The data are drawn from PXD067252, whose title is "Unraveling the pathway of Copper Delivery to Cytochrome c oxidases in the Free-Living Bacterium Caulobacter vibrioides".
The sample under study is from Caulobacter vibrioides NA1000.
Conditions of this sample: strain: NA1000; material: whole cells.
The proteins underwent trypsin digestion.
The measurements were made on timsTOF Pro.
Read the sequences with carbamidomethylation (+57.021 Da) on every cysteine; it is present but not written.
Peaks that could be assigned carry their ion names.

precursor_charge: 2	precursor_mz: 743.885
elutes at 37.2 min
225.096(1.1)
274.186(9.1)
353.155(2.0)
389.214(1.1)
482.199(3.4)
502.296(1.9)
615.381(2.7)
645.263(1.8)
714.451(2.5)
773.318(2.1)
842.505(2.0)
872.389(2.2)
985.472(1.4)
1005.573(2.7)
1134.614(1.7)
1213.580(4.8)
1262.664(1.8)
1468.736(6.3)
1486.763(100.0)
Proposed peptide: unassigned